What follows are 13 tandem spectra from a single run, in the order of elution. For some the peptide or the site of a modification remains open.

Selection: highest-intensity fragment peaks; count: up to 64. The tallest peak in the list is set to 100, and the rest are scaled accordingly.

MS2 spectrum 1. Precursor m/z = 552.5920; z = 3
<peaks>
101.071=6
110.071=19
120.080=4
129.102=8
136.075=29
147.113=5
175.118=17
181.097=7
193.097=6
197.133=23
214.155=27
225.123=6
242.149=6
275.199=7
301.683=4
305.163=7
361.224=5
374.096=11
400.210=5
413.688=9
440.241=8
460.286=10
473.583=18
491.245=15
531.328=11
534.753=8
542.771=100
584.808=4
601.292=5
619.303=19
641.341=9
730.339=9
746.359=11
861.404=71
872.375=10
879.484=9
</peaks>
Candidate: SC(+45.99)HLAM(+15.99)APNHAVVSR selected as M+1 (near certain)
Modified residues: methylthio (MMTS) blocking on C2 and oxidation on M6 | Formula: C67H111N23O20S3 | Calculated monoisotopic mass: 1653.7538 Da | Intensity explained: 23% | Protein: Lactotransferrin (LTF, P02788) | Stretches of unproven order: S1-C2, A5-A7, P8-H10, V13-S14
Assigned peaks: y(1)+ = 175.118, y(3)+ = 361.224, y(4)+ = 460.286, y(5)+ = 531.328, y(8)+ = 879.484, y(8)++ = 440.241, y(11)++ = 584.808, y(12)++ = 641.341, y(13)+++ = 473.583, b(3)+ = 374.096, imm. H = 110.071

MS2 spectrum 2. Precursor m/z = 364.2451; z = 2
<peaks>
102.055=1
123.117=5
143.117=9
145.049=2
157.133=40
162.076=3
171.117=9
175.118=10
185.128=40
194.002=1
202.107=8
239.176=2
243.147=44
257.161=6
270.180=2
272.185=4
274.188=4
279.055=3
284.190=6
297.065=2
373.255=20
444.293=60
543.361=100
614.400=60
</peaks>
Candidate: LAVAVVR (near certain)
Modified residues: none | Formula: C33H62N10O8 | Calculated monoisotopic mass: 726.4752 Da | Precursor error: +0.6 ppm | Intensity explained: 79% | Protein: Lactotransferrin (LTF, P02788) | Stretches of unproven order: none
Assigned peaks: y(1)+ = 175.118, y(2)+ = 274.188, y(3)+ = 373.255, y(4)+ = 444.293, y(5)+ = 543.361, y(5)++ = 272.185, y(6)+ = 614.400, b(2)+ = 185.128, y(2)-NH3+ = 257.161, a(2)+ = 157.133, int VAV = 270.180

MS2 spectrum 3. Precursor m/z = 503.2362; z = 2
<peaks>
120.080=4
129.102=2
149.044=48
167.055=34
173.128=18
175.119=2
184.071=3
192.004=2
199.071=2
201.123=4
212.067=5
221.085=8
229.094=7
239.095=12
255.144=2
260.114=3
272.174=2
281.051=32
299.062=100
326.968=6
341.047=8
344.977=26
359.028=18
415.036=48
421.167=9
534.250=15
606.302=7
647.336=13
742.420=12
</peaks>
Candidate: NNELIC(+45.99)PR selected as M+1 (very likely)
Modified residues: methylthio (MMTS) blocking on C6 | Formula: C40H69N13O13S2 | Calculated monoisotopic mass: 1003.4579 Da | Intensity explained: 12% | Protein: Serine protease inhibitor Kazal-type 5 (SPINK5, Q9NQ38) | Stretches of unproven order: none
Assigned peaks: y(1)+ = 175.119, y(2)+ = 272.174, y(3)+ = 421.167, y(4)+ = 534.250, y(5)+ = 647.336, b(2)+ = 229.094, y(2)-NH3+ = 255.144, b(2)-NH3+ = 212.067

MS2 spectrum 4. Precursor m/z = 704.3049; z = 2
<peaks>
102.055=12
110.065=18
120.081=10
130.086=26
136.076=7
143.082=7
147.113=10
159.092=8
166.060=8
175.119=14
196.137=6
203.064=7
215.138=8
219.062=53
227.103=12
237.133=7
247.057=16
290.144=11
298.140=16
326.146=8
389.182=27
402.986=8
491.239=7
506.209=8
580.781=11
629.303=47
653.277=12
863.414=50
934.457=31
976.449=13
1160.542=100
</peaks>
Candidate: C(+45.99)PPEAPIFDEDK selected as M+1 (near certain)
Modified residues: methylthio (MMTS) blocking on C1 | Formula: C61H91N13O21S2 | Calculated monoisotopic mass: 1405.5894 Da | Intensity explained: 72% | Protein: Mucin-5AC (MUC5AC, P98088) | Stretches of unproven order: P3-E4, P6-I7, D9-D11
Assigned peaks: y(1)+ = 147.113, y(4)+ = 506.209, y(5)+ = 653.277, y(7)+ = 863.414, y(8)+ = 934.457, y(10)+ = 1160.542, y(10)++ = 580.781, y(11)++ = 629.303, b(2)+ = 247.057, y(1)-NH3+ = 130.086, a(2)+ = 219.062, int PE = 227.103, int PEA = 298.140, imm. E = 102.055, imm. F = 120.081

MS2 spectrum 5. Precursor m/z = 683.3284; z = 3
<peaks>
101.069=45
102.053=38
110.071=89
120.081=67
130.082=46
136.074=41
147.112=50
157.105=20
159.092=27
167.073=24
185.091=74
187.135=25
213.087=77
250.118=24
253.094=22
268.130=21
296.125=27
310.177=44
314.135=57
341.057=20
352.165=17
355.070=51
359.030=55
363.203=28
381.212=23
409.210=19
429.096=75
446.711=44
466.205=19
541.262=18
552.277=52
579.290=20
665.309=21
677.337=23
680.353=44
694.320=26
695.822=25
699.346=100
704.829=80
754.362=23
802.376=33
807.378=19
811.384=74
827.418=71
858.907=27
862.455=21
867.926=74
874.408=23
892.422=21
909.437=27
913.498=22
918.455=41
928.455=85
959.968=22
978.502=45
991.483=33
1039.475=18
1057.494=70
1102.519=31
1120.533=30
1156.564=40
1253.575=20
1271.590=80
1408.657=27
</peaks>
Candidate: (+26.02)-EGTINVHDVETQFNQYK (toss-up)
Assigned peaks: y(1)+ = 147.112, y(2)+ = 310.177, y(4)+ = 552.277, y(5)+ = 699.346, y(7)+ = 928.455, y(8)+ = 1057.494, y(9)+ = 1156.564, y(10)+ = 1271.590, y(11)+ = 1408.657, y(11)++ = 704.829, y(12)++ = 754.362, y(13)++ = 811.384, y(14)++ = 867.926, y(15)++ = 918.455, b(2)+ = 213.087, b(3)+ = 314.135, b(5)+ = 541.262, b(8)+ = 892.422, b(8)++ = 446.711, b(9)+ = 991.483, b(10)+ = 1120.533, y(4)-NH3++ = 268.130, y(8)-H2O+ = 1039.475, y(10)-H2O+ = 1253.575, y(11)-H2O++ = 695.822, y(13)-H2O++ = 802.376, y(15)-H2O++ = 909.437, b(3)-H2O+ = 296.125, b(4)-H2O+ = 409.210, b(8)-H2O+ = 874.408, b(10)-H2O+ = 1102.519, a(2)+ = 185.091, int HD = 253.094, int VHD = 352.165, int NVHD = 466.205, imm. Q = 101.069, imm. H = 110.071, imm. F = 120.081, imm. Y = 136.074

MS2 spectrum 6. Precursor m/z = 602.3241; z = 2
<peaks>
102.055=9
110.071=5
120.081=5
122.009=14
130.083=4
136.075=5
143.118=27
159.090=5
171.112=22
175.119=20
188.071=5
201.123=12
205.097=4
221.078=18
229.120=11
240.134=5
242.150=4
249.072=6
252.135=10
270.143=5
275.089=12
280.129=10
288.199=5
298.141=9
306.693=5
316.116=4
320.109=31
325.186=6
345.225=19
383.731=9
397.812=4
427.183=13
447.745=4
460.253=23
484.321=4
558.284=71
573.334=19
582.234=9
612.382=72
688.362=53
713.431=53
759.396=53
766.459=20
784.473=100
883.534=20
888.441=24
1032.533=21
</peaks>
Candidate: GLC(+45.99)VATPVQLR selected as M+1 (near certain)
Modified residues: methylthio (MMTS) blocking on C3 | Formula: C51H91N15O14S2 | Calculated monoisotopic mass: 1201.6311 Da | Intensity explained: 52% | Stretches of unproven order: G1-L2, P7-Q9
Assigned peaks: y(1)+ = 175.119, y(2)+ = 288.199, y(5)+ = 612.382, y(5)++ = 306.693, y(6)+ = 713.431, y(7)+ = 784.473, y(8)+ = 883.534, y(9)+ = 1032.533, b(2)+ = 171.112, b(3)+ = 320.109, y(7)-H2O+ = 766.459, y(7)-H2O++ = 383.731, a(2)+ = 143.118, int C(+45.99)V-CO = 221.078, int QL = 242.150, int C(+45.99)V = 249.072, int ATP-H2O = 252.135, int ATP = 270.143, int PVQ = 325.186

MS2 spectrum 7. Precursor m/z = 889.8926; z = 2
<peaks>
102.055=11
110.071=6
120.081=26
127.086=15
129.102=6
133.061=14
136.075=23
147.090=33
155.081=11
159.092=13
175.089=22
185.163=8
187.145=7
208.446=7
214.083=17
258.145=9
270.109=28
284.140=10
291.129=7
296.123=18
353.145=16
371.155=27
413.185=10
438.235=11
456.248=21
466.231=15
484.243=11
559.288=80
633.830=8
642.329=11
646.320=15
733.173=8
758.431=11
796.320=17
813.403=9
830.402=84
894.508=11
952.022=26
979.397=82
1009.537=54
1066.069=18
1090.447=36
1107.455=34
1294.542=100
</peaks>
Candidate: GPDTLWQC(+45.99)PSSPWEK selected as M+2 (near certain)
Modified residues: methylthio (MMTS) blocking on C8 | Formula: C79H113N19O24S2 | Calculated monoisotopic mass: 1775.7647 Da | Intensity explained: 46% | Protein: Scavenger receptor cysteine-rich type 1 protein M130 (CD163, Q86VB7) | Stretches of unproven order: G1-P2, P9-S10, P12-K15
Assigned peaks: y(4)+ = 559.288, y(5)+ = 646.320, y(7)+ = 830.402, y(8)+ = 979.397, y(9)+ = 1107.455, b(2)+ = 155.081, b(3)+ = 270.109, b(4)+ = 371.155, b(5)+ = 484.243, y(1)-H2O+ = 129.102, y(2)-H2O+ = 258.145, b(4)-H2O+ = 353.145, b(5)-H2O+ = 466.231, a(2)+ = 127.086, int PW = 284.140, imm. E = 102.055, imm. W = 159.092

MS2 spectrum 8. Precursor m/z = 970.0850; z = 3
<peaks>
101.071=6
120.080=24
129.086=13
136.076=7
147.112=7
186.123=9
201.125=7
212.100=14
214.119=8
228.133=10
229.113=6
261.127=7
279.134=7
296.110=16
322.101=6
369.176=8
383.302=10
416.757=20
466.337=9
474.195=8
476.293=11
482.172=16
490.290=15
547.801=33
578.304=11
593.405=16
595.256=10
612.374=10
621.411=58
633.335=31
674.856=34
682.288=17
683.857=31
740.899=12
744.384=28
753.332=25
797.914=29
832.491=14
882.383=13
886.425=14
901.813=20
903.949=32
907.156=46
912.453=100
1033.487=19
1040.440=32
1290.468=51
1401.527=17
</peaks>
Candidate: AAFGQGSGPIM(+15.99)LDEVQC(+45.99)TGTEASLADC(+45.99)K selected as M+1 (very likely)
Modified residues: oxidation on M11, methylthio (MMTS) blocking on C17 and methylthio (MMTS) blocking on C27 | Formula: C118H191N31O44S5 | Calculated monoisotopic mass: 2906.2265 Da | Intensity explained: 28% | Protein: Galectin-3-binding protein (LGALS3BP, Q08380) | Stretches of unproven order: A1-I10, L12-Q16, C17-T18, G19-T20, A25-D26
Assigned peaks: y(1)+ = 147.112, y(2)+ = 296.110, y(4)+ = 482.172, y(5)+ = 595.256, y(6)+ = 682.288, y(7)+ = 753.332, y(8)+ = 882.383, y(10)+ = 1040.440, y(12)+ = 1290.468, b(10)+ = 886.425, b(11)+ = 1033.487, y(13)-NH3+ = 1401.527, imm. Q = 101.071, imm. F = 120.080

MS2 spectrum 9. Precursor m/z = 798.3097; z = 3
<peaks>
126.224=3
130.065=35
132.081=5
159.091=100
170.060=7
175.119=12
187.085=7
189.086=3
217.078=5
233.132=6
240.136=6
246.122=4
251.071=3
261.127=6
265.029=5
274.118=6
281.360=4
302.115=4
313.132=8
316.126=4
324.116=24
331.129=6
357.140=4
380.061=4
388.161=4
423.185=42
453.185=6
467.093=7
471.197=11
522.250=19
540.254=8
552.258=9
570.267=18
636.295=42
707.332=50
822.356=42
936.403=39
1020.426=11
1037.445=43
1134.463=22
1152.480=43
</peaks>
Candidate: GSWGTVC(+45.99)DDSWDTNDANVVC(+45.99)R selected as M+1 (near certain)
Modified residues: methylthio (MMTS) blocking on C7 and methylthio (MMTS) blocking on C20 | Formula: C96H142N28O36S4 | Calculated monoisotopic mass: 2390.9024 Da | Intensity explained: 81% | Protein: Scavenger receptor cysteine-rich domain-containing protein DMBT1 (DMBT1, Q9UGM3) | Stretches of unproven order: G1-G4, T5-W11
Assigned peaks: y(1)+ = 175.119, y(2)+ = 324.116, y(3)+ = 423.185, y(4)+ = 522.250, y(5)+ = 636.295, y(6)+ = 707.332, y(7)+ = 822.356, y(8)+ = 936.403, y(9)+ = 1037.445, y(10)+ = 1152.480, b(4)+ = 388.161, y(9)-NH3+ = 1020.426, y(10)-H2O+ = 1134.463, b(3)-H2O+ = 313.132, b(5)-H2O+ = 471.197, b(6)-H2O+ = 570.267, int SW-CO = 246.122, int C(+45.99)D = 265.029, int SW = 274.118, int WD = 302.115, int C(+45.99)DD = 380.061, int C(+45.99)DDS = 467.093, imm. W = 159.091

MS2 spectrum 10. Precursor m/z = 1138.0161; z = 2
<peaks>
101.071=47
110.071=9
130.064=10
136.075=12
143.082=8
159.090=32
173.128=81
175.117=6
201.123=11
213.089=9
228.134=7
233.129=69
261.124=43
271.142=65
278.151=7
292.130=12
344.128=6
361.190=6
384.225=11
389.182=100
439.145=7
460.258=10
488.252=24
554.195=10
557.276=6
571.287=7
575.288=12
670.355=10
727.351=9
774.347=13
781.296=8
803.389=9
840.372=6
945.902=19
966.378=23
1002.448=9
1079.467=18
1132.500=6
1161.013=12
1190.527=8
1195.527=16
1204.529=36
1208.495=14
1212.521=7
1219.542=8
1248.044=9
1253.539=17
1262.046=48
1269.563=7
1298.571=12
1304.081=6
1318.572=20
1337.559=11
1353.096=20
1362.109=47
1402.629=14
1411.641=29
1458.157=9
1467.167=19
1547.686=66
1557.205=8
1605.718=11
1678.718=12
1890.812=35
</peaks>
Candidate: AAQLPDMPLEELGQQVDC(+45.99)DR selected as M+1 (near certain)
Modified residues: methylthio (MMTS) blocking on C18 | Formula: C93H152N26O34S3 | Calculated monoisotopic mass: 2273.0126 Da | Intensity explained: 31% | Protein: Mucin-5B (MUC5B, Q9HC84) | Stretches of unproven order: P5-D6, P8-L9, G13-Q14, Q15-D17, C18-D19
Assigned peaks: y(1)+ = 175.117, y(3)+ = 439.145, y(6)+ = 781.296, y(8)+ = 966.378, y(9)+ = 1079.467, y(10)+ = 1208.495, y(11)+ = 1337.559, y(13)+ = 1547.686, y(13)++ = 774.347, y(14)+ = 1678.718, y(16)+ = 1890.812, y(16)++ = 945.902, y(17)++ = 1002.448, b(2)+ = 143.082, b(3)+ = 271.142, b(4)+ = 384.225, b(7)+ = 727.351, int PDM = 344.128, imm. Q = 101.071

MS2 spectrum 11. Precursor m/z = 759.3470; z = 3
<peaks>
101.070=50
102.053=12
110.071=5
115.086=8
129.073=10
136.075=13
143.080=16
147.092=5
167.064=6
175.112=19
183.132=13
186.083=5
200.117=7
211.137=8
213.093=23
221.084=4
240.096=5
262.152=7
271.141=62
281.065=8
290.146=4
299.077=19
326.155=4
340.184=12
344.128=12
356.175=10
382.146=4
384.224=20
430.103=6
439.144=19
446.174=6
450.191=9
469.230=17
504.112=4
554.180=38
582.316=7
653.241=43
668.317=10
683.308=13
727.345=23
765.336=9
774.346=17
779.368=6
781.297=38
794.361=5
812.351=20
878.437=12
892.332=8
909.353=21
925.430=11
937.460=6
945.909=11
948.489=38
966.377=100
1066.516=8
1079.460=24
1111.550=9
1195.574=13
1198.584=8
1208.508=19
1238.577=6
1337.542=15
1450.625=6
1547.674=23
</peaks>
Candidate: AAQLPDMPLEELGQQVDC(+45.99)DR selected as M+2 (near certain)
Modified residues: methylthio (MMTS) blocking on C18 | Formula: C93H152N26O34S3 | Calculated monoisotopic mass: 2273.0126 Da | Intensity explained: 67% | Protein: Mucin-5B (MUC5B, Q9HC84) | Stretches of unproven order: P5-M7, D19-R20
Assigned peaks: y(2)+ = 290.146, y(3)+ = 439.144, y(4)+ = 554.180, y(5)+ = 653.241, y(6)+ = 781.297, y(7)+ = 909.353, y(8)+ = 966.377, y(9)+ = 1079.460, y(10)+ = 1208.508, y(11)+ = 1337.542, y(12)+ = 1450.625, y(13)+ = 1547.674, y(13)++ = 774.346, y(16)++ = 945.909, b(2)+ = 143.080, b(3)+ = 271.141, b(4)+ = 384.224, b(7)+ = 727.345, b(10)+ = 1066.516, b(11)+ = 1195.574, y(6)-H2O++ = 382.146, y(7)-NH3+ = 892.332, y(7)-H2O++ = 446.174, y(13)-H2O++ = 765.336, a(2)+ = 115.086, int PLE = 340.184, int PDM = 344.128, int PLEE = 469.230, int PLEEL = 582.316, int PDMPLE = 683.308, imm. Q = 101.070

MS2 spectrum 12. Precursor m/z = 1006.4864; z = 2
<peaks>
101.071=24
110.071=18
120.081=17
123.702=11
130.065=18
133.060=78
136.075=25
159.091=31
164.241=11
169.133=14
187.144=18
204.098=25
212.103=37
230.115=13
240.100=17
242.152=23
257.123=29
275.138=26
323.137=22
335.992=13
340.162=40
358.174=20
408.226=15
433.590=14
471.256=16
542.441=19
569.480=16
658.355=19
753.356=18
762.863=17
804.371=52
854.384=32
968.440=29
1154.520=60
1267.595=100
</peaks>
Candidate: TKVC(+45.99)NYVNWIQQTIAAN (very likely)
Modified residues: methylthio (MMTS) blocking on C4 | Formula: C88H138N24O26S2 | Calculated monoisotopic mass: 2010.9656 Da | Precursor error: -3.6 ppm | Intensity explained: 72% | Protein: Trypsin (P00761) | Stretches of unproven order: T1-V7, Q11-I14
Assigned peaks: y(1)+ = 133.060, y(2)+ = 204.098, y(3)+ = 275.138, b(7)+ = 854.384, b(8)+ = 968.440, b(9)+ = 1154.520, b(10)+ = 1267.595, y(3)-H2O+ = 257.123, y(5)-H2O+ = 471.256, b(12)-H2O++ = 753.356, b(13)-NH3++ = 804.371, int QT-H2O = 212.103, int QT = 230.115, int IQ = 242.152, int QQT-H2O = 340.162, int QQT = 358.174, imm. Q = 101.071, imm. Y = 136.075, imm. W = 159.091

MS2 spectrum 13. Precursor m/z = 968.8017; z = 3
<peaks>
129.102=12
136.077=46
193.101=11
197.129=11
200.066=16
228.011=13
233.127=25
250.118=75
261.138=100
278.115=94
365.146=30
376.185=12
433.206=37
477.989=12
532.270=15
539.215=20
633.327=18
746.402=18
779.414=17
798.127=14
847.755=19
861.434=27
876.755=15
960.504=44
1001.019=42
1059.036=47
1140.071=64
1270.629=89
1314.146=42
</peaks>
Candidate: NYSPYYN(+0.98)TIDDLKDQIVDLTVGNN(+0.98)K (toss-up); NYSPYYN(+0.98)TIDDLKDQIVDLTVGN(+0.98)NK (long shot); NYSPYYNTIDDLKDQ(+0.98)IVDLTVGNN(+0.98)K (long shot); NYSPYYNTIDDLKDQ(+0.98)IVDLTVGN(+0.98)NK (long shot)
Too few site-determining ions to place the modification firmly.
Protein: Keratin, type I cytoskeletal 9 (KRT9, P35527)
Assigned peaks (first sequence): y(3)+ = 376.185, y(4)+ = 433.206, y(5)+ = 532.270, y(6)+ = 633.327, y(7)+ = 746.402, y(8)+ = 861.434, y(9)+ = 960.504, y(19)++ = 1059.036, y(22)++ = 1270.629, y(23)++ = 1314.146, b(2)+ = 278.115, b(3)+ = 365.146, y(1)-H2O+ = 129.102, a(2)+ = 250.118, int PYYN(+0.98) = 539.215, imm. Y = 136.077

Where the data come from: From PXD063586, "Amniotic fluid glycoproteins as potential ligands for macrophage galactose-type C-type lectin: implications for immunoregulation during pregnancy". The biological material was derived from Homo sapiens. Sample conditions: material: amniotic fluid. Proteins were proteolysed with trypsin. Instrument: Orbitrap Exploris 480.